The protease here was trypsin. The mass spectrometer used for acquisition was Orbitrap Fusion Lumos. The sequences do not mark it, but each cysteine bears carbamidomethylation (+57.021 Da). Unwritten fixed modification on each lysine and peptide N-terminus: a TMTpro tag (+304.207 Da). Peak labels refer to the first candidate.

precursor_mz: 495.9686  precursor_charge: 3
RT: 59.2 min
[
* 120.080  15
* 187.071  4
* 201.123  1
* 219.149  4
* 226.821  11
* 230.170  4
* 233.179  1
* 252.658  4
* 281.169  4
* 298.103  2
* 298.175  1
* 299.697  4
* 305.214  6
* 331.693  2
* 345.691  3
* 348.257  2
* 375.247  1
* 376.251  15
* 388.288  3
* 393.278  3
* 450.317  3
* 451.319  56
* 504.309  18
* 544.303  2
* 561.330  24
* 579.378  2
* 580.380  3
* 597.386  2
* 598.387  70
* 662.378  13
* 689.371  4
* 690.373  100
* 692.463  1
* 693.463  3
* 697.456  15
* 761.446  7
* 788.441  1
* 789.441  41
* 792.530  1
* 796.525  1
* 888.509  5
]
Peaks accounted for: 451.319 y1 +K; 598.387 y2 +F; 299.697 y2 2+; 697.456 y3 +V; 796.525 y4 +V; 376.251 b1 +A; 504.309 b2 +Q; 561.330 b3 +G; 690.373 b4 +E; 789.441 b5 +V; 888.509 b6 +V; 580.380 y2-H2O; 544.303 b3-NH3; 348.257 a1; 662.378 a4; 761.446 a5; 187.071 int. GE; 120.080 immonium F; 305.214 whole tag
Candidate: AQGEVVFK [firm, 99%]
Formula: C56[13C]14H114N12[15N]4O18 | Share of listed intensity explained: 87% | Measured neutral mass: 1484.884 Da | Residues whose order the peaks leave open: none